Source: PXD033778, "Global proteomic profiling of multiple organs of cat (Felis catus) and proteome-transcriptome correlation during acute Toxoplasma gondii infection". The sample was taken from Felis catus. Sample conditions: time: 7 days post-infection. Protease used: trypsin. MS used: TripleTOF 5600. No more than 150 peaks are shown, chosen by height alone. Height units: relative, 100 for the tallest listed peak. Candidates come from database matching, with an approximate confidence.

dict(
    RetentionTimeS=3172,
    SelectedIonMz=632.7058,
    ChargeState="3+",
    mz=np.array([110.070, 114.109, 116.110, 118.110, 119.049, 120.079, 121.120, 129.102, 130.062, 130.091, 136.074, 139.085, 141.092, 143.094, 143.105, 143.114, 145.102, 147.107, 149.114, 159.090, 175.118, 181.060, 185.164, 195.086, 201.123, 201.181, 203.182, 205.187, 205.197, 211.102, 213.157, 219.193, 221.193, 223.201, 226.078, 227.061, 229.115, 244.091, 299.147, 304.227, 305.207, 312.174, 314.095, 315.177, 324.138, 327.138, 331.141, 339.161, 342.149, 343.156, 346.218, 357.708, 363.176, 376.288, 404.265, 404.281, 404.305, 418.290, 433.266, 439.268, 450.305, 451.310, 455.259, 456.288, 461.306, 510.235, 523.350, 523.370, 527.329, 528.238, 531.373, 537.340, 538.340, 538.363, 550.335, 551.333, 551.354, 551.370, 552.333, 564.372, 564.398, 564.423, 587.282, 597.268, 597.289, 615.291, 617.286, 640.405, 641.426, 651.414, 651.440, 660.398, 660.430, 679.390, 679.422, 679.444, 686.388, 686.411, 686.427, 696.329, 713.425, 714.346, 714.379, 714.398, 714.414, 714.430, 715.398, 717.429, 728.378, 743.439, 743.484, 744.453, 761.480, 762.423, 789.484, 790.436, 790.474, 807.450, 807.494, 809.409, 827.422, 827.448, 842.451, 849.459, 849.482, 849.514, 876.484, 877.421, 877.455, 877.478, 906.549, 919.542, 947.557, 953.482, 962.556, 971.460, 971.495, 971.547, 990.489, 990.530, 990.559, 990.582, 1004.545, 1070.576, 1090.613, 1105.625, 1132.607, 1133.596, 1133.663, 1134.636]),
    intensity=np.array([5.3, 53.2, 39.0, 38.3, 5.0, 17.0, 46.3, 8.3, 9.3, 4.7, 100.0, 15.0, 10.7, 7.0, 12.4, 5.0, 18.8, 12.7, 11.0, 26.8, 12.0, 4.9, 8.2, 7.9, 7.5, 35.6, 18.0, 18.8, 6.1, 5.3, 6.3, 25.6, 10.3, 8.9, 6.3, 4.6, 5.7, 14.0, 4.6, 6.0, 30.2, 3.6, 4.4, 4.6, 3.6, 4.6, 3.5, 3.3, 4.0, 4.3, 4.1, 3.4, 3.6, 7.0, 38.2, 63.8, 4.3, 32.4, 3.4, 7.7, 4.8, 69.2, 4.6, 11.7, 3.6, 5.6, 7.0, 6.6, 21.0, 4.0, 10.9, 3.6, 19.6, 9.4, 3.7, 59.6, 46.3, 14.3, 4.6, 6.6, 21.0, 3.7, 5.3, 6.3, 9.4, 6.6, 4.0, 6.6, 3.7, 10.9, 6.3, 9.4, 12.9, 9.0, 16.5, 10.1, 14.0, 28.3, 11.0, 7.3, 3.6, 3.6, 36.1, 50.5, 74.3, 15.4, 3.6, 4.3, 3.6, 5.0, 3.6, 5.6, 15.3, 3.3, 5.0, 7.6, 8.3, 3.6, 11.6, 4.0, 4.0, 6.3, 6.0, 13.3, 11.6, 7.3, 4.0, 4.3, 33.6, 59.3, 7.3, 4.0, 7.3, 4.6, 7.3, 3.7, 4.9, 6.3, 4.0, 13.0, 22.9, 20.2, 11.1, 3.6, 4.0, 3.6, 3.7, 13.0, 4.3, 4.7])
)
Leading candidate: [+304.2054]-VFYYLVQDLK[+304.2054]
How sure: very strong, 99%
Elemental formula: C78[13C]14H142N18[15N]2O22 | Monoisotopic mass: 1895.1018 Da | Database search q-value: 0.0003 | Protein: Mago homolog, exon junction complex subunit (MAGOH, A0ABI7ZGD4) | Residues: 121-130 | Species: Felis catus | Measured neutral mass: 1895.096 Da | Residues whose order the peaks leave open: none
Interpreted peaks: 136.074 -> imm(Y) | 714.414 -> b3 | 451.310 -> y1 | 404.281 -> b1 | 877.478 -> b4 | 114.109 -> tag reporter | 551.354 -> b2 | 121.120 -> tag reporter | 116.110 -> tag reporter | 118.110 -> tag reporter | 686.411 -> a3 | 990.559 -> b5 | 564.398 -> y2 | 679.422 -> y3 | 849.482 -> a4 | 807.494 -> y4 | 790.474 -> y4-NH3 | 906.549 -> y5 | 523.350 -> a2 | 376.288 -> a1 | 587.282 -> int(FYYL) | 789.484 -> y4-H2O